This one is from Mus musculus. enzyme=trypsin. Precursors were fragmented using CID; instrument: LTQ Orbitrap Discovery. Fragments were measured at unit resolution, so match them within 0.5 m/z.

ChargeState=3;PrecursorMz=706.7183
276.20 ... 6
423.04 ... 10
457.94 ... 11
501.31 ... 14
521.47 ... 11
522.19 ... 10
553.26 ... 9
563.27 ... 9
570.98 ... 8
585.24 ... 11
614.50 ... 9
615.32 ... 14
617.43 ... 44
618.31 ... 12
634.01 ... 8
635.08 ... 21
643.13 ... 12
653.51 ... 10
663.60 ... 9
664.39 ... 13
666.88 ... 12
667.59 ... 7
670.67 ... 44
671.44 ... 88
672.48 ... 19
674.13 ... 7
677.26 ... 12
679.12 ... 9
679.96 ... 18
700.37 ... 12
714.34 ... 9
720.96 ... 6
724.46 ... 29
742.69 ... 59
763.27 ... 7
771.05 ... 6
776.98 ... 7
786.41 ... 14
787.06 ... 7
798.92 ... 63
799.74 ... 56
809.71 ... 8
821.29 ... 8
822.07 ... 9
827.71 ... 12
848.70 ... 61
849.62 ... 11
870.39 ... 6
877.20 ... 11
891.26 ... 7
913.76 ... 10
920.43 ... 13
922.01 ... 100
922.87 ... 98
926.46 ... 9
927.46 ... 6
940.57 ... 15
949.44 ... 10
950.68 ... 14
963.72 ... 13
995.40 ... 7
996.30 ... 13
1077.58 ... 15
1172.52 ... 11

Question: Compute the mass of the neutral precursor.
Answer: The expression (m/z − 1.00728) × 3 evaluates to 2117.133 Da.

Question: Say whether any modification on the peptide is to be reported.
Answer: Yes, it is modified: carbamidomethylation on the N-terminus and oxidation on M2.

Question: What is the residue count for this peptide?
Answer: 18 residues in total.

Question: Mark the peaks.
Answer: {"y5": 501.31, "y6": 614.50, "y7": 671.44, "y8": 786.41, "y9": 949.44, "y10": 1077.58, "y11 2+": 617.43, "y13 2+": 742.69, "y14 2+": 798.92, "y15 2+": 848.70, "y16 2+": 922.01, "y17 2+": 995.40, "b2": 276.20, "b3": 423.04, "b4": 522.19, "b8 2+": 521.47, "b9 2+": 585.24, "b10 2+": 666.88, "b11 2+": 724.46, "b13 2+": 809.71, "b17-H2O 2+": 963.72, "y7 13C": 672.48}

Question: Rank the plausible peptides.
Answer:
1. [Carbamidomethyl]-AM[Oxidation]FVLLHRQYDGIGGLVR, probability 0.85
2. none of these, probability 0.15

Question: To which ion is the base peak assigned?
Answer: The peak at m/z 922.01 is the ion y16 2+, which here means the last 16 residues (FVLLHRQYDGIGGLVR), charge 2+.